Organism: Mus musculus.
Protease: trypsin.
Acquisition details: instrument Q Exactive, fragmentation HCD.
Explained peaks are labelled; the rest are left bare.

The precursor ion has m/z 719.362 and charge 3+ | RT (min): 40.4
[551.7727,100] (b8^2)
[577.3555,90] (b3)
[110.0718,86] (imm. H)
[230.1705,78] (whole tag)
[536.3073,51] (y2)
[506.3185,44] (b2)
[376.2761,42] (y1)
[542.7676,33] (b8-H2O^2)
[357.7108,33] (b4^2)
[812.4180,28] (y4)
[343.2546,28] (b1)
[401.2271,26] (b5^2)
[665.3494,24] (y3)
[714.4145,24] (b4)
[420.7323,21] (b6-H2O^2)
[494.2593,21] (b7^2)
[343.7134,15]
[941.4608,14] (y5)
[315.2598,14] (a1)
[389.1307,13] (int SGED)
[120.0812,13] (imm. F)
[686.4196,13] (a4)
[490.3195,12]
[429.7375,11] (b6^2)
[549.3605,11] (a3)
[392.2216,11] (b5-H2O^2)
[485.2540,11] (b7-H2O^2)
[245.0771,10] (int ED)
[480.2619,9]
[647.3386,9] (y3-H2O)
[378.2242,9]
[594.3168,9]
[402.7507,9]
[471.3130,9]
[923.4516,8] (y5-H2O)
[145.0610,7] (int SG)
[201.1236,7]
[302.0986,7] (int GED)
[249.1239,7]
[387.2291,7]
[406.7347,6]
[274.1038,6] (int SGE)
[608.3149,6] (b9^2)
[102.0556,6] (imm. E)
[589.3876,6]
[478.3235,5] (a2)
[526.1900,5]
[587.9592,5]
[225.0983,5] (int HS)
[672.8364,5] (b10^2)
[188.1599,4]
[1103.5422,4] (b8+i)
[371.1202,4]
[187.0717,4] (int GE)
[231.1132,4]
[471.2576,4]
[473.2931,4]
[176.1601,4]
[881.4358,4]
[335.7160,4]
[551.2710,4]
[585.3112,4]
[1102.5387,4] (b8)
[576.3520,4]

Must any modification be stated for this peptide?
Yes. On the peptide: a TMT 6/10/11-plex tag on the N-terminus, carbamidomethylation on C13 and a TMT 6/10/11-plex tag on K14.

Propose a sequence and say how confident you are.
{"(tmt)-IYAHSGEDIEFEC(cam)K(tmt)": "high"}

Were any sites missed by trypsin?
There are none.

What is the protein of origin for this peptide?
BC026782 protein (Cfhr2, Q8R0I8), residues 469 to 482.

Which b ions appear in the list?
b1, b2, b3, b4, b5, b6, b7, b8, b9 and b10.

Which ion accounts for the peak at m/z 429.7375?
For m/z 429.7375, the assignment is b6^2: the first 6 residues (IYAHSG), charge 2+.